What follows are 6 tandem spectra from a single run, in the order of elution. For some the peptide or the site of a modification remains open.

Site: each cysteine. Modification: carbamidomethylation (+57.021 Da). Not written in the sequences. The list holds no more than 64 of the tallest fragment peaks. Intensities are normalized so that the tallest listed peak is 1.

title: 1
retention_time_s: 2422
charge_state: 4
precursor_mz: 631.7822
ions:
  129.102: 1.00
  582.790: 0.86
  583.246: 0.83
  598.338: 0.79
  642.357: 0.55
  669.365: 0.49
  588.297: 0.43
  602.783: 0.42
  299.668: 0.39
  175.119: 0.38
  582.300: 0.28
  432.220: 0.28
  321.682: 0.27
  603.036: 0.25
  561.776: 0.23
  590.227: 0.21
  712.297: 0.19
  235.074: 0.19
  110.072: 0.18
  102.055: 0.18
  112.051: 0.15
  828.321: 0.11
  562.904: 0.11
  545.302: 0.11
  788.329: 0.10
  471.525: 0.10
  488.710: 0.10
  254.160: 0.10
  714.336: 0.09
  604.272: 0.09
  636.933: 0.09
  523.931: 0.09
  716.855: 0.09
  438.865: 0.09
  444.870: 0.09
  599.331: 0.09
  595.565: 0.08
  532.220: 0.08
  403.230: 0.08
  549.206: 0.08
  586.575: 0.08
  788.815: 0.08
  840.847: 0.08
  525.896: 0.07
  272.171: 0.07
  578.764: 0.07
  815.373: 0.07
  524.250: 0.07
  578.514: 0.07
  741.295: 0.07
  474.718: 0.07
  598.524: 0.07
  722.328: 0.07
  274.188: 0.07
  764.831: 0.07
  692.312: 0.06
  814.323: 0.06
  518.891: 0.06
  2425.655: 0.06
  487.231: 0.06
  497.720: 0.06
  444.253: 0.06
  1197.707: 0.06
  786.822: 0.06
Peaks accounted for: 598.338 (y5), 669.365 (y6), 299.668 (y5 2+), 175.119 (y1), 590.227 (b11 2+), 110.072 (Imm-H), 102.055 (Imm-E), 254.160 (y2-H2O), 523.931 (y15 3+), 716.855 (y14 2+), 272.171 (y2), 764.831 (b16-H3PO4 2+), 497.720 (b10-H3PO4 2+)
Matches:
1. RGSSSSS[+79.9663]PEHSASSDSTKAPQTPR (0.55)
2. RGSSSS[+79.9663]SPEHSASSDSTKAPQTPR (0.10)
3. RGS[+79.9663]SSSSPEHSASSDSTKAPQTPR (0.10)
4. RGSSS[+79.9663]SSPEHSASSDSTKAPQTPR (0.05)
The site of the modification is ambiguous.

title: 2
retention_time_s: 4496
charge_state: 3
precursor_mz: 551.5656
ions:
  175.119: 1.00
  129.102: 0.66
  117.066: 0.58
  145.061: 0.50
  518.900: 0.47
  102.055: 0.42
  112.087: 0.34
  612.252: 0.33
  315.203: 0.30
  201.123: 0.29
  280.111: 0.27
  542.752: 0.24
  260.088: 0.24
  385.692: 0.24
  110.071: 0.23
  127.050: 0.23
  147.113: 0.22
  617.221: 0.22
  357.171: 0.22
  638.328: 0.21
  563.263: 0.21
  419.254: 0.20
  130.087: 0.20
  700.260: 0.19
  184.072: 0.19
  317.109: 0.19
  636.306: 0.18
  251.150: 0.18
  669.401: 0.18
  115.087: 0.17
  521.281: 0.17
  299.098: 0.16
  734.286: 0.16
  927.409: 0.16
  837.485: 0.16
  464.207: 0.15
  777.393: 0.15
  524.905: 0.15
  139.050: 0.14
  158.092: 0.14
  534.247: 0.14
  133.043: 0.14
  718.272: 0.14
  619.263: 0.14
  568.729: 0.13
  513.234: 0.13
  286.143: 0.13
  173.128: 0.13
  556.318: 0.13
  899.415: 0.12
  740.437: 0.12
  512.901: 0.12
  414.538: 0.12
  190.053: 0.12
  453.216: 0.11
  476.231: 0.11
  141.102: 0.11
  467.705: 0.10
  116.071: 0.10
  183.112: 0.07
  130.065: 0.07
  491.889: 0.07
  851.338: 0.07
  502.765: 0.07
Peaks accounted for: 129.102 (y1-H2O), 117.066 (a2), 145.061 (b2), 518.900 (precursor-H3PO4 3+), 612.252 (y11 2+), 315.203 (y3), 201.123 (y2-NH3), 260.088 (internal-SGD), 110.071 (Imm-H), 127.050 (b2-H2O), 147.113 (y1), 563.263 (y11-H3PO4 2+), 130.087 (y1-NH3), 184.072 (b3-H2O), 317.109 (b4), 636.306 (y6-H3PO4), 521.281 (y5-H3PO4), 299.098 (b4-H2O), 734.286 (y6), 718.272 (b14 2+), 619.263 (y5), 568.729 (y10 2+), 476.231 (y9-H3PO4 2+), 467.705 (y8 2+)
Matches:
1. GSGDISSDSIDHS[+79.9663]PAK (0.99)

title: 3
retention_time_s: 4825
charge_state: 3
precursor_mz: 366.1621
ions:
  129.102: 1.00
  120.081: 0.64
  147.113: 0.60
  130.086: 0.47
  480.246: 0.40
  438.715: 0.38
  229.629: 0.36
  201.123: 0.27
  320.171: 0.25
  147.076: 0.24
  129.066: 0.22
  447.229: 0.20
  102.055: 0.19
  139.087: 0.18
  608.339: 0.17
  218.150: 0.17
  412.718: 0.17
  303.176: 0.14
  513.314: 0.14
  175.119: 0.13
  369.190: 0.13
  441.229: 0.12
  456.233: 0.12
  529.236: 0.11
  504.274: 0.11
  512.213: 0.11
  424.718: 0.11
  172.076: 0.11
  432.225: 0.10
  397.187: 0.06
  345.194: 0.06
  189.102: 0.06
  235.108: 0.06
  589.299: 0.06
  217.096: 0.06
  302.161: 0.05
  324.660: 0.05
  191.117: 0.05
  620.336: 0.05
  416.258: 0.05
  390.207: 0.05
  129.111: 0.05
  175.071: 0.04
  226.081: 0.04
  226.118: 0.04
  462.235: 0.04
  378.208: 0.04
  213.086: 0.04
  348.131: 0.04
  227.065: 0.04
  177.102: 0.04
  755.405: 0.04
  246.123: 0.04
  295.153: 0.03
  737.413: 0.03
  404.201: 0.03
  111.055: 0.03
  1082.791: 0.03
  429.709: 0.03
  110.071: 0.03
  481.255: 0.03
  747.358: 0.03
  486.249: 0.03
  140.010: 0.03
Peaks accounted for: 129.102 (y1-H2O), 120.081 (Imm-F), 147.113 (y1), 130.086 (y1-NH3), 480.246 (y4), 201.123 (y2-NH3), 147.076 (a2), 608.339 (y5), 218.150 (y2), 412.718 (y7-H3PO4 2+), 456.233 (y8-H3PO4 2+), 175.071 (b2), 462.235 (y4-H2O), 378.208 (y6 2+), 755.405 (y6)
Matches:
1. SSS[+79.9663]FKDFAK (0.98)

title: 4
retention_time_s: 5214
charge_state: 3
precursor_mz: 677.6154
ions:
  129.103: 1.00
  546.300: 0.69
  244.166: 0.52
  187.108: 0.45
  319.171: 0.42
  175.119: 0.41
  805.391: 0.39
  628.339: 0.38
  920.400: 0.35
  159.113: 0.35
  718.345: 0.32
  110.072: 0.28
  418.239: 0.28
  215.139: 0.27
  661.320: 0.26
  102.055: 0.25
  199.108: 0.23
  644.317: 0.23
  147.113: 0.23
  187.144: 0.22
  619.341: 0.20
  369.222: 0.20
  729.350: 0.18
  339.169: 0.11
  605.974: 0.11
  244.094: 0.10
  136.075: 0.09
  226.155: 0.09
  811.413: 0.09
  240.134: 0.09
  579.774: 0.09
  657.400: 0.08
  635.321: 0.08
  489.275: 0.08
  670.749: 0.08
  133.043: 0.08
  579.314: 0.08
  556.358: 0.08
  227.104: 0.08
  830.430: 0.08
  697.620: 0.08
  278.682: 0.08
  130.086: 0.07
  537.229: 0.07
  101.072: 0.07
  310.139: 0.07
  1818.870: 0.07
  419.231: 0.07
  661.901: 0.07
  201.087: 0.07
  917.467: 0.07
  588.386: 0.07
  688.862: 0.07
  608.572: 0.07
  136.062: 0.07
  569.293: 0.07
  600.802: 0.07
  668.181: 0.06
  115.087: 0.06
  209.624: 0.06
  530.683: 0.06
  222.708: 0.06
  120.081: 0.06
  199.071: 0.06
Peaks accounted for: 546.300 (y6), 187.108 (b2), 319.171 (y3), 175.119 (y1), 805.391 (y9), 920.400 (y10), 159.113 (a2), 718.345 (y8), 418.239 (y4), 661.320 (y7), 102.055 (Imm-E), 244.094 (internal-DGA), 489.275 (y5), 101.072 (Imm-Q), 209.624 (y4 2+)
Matches:
1. SVST[+79.9663]PSEAGSQDSGDGAVGSR (0.50)
2. SVSTPS[+79.9663]EAGSQDSGDGAVGSR (0.20)
3. SVS[+79.9663]TPSEAGSQDSGDGAVGSR (0.15)
4. SVSTPSEAGS[+79.9663]QDSGDGAVGSR (0.10)
The site of the modification is ambiguous.

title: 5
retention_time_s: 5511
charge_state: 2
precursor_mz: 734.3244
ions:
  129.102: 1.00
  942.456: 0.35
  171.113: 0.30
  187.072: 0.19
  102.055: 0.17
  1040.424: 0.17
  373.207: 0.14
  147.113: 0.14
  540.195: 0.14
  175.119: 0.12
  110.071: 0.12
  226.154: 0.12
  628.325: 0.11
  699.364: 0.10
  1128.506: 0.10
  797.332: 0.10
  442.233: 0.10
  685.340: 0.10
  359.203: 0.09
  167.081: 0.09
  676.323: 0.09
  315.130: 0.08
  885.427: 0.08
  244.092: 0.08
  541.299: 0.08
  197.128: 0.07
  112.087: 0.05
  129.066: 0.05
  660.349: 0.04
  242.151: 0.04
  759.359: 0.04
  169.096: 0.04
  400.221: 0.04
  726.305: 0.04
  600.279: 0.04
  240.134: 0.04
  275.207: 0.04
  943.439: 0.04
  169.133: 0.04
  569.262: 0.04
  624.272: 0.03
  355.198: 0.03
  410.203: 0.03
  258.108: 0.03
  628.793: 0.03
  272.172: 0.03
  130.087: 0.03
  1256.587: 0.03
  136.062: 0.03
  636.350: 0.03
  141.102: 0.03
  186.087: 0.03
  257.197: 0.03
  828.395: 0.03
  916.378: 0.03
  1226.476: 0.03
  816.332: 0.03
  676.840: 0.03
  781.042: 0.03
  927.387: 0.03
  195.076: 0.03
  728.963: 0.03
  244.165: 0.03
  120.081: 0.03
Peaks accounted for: 129.102 (y1-H2O), 942.456 (y10-H3PO4), 171.113 (b2), 187.072 (internal-GE), 102.055 (Imm-E), 1040.424 (y10), 373.207 (y3), 147.113 (y1), 628.325 (y6-H3PO4), 699.364 (y7-H3PO4), 1128.506 (y12-H3PO4), 797.332 (y7), 442.233 (y4-H3PO4), 685.340 (precursor-H3PO4 2+), 315.130 (internal-GAGE), 885.427 (y9-H3PO4), 244.092 (internal-GEG), 541.299 (y5-H3PO4), 129.066 (internal-GA), 242.151 (b3), 726.305 (y6), 600.279 (y13-H3PO4 2+), 355.198 (y3-H2O), 410.203 (b5-H2O), 258.108 (internal-AGE), 628.793 (y14-H3PO4 2+), 130.087 (y1-NH3), 1256.587 (y14-H3PO4), 186.087 (internal-GAG), 828.395 (y8-H3PO4), 1226.476 (y12)
Matches:
1. LGAGEGGEASVS[+79.9663]PEK (0.99)

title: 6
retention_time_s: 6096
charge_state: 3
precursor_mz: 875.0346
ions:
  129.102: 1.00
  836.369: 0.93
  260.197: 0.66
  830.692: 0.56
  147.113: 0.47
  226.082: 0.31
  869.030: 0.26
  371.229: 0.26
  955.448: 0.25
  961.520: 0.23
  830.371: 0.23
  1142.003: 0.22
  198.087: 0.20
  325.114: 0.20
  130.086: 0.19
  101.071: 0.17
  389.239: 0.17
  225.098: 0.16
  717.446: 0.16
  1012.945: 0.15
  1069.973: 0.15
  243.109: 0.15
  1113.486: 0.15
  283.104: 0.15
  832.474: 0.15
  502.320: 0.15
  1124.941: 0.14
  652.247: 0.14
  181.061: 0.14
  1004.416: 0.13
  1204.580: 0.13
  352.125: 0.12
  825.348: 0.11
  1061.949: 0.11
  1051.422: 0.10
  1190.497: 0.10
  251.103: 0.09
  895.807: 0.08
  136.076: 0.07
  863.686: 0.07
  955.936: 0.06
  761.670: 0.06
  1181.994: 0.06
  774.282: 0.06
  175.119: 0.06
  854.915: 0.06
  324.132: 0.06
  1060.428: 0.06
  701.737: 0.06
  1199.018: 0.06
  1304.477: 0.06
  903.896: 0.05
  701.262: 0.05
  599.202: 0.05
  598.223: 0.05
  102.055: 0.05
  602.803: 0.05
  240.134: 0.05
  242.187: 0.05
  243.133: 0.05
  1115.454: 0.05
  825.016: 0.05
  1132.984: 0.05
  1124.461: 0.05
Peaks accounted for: 129.102 (y1-H2O), 260.197 (y2), 147.113 (y1), 226.082 (b2-NH3), 869.030 (precursor-H2O 3+), 371.229 (y3-H2O), 955.448 (y16-H3PO4 2+), 961.520 (y8), 1142.003 (y20-H3PO4 2+), 130.086 (y1-NH3), 101.071 (a1), 389.239 (y3), 225.098 (b2-H2O), 717.446 (y6), 1012.945 (y17-H3PO4 2+), 1069.973 (y18-H3PO4 2+), 243.109 (b2), 1113.486 (y19-H3PO4 2+), 283.104 (b3-NH3), 832.474 (y7), 502.320 (y4), 1004.416 (y16 2+), 825.348 (y13 2+), 1061.949 (y17 2+), 136.076 (Imm-Y), 1181.994 (y20-H2O 2+), 701.737 (b12-NH3 2+), 1199.018 (y21-H3PO4 2+), 599.202 (b6-NH3), 598.223 (b6-H2O), 102.055 (Imm-E), 602.803 (y10 2+), 242.187 (y2-H2O), 243.133 (internal-IE)
Matches:
1. QNGSNDSDRYS[+79.9663]DNEEDSKIELK (0.70)
2. QNGSNDS[+79.9663]DRYSDNEEDSKIELK (0.25)
The site of the modification is ambiguous.

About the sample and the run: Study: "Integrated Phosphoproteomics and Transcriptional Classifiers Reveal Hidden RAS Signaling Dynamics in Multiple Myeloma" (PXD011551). Sampled organism(s): Homo sapiens. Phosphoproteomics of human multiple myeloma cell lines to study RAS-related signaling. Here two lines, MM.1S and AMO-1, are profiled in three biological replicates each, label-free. Recorded for this sample: health: multiple myeloma; strain: MM.1S; extract: phosphopeptide enrichment (Fe3+-IMAC). Protease for the digest: trypsin. The peptide ions were fragmented by HCD; the mass spectrometer was Q Exactive Plus.